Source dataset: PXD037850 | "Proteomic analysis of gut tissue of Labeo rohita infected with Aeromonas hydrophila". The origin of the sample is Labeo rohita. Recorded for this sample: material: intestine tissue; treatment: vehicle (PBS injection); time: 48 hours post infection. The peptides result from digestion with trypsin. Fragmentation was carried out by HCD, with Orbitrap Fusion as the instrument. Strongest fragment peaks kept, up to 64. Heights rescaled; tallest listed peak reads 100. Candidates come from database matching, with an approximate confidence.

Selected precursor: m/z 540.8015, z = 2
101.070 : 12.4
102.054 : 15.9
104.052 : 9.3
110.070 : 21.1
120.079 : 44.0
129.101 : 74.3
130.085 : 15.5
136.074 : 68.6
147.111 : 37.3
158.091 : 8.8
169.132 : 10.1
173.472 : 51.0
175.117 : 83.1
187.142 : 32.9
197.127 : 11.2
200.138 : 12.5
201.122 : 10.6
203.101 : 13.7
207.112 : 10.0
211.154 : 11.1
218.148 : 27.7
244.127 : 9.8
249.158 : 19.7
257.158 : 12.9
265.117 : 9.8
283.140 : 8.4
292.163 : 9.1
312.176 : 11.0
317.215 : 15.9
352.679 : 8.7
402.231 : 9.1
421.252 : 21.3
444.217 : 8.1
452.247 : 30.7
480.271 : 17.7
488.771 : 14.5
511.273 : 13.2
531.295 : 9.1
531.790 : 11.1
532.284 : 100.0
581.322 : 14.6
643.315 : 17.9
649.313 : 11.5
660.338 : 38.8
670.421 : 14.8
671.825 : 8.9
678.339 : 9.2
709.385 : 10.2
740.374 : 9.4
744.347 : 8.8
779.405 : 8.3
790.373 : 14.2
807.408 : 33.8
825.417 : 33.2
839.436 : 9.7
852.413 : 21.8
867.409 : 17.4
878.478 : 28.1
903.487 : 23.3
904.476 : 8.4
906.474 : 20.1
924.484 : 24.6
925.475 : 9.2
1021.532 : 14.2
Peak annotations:
y1 +R 175.117
y3 +FV 421.252
y6 +FQE 825.417
y7 +V 924.484
b4 531.295
b5 +E 660.338
b6 +F 807.408
b7 +V 906.474
y1-NH3 158.091
y2-NH3 257.158
b5-NH3 643.315
b6-NH3 790.373
a7 878.478
precursor-H2O^2 531.790
precursor-NH3^2 532.284
Imm-Q 101.070
Imm-E 102.054
Imm-F 120.079
Possible identities:
  RVFQEFVR 0.99
Modified residues: none
Formula: C50H77N15O12
Theoretical neutral mass: 1079.5876 Da
Mass error: +0.8 ppm
Observed mass: 1079.588 Da
Further peaks fit a co-eluting peptide: LYKDEMEQTYVAK, charge 3, m/z 539.93; its peaks: y1 147.111, y2 218.148, y3 317.215, y5 581.322, b5 649.313, y6 709.385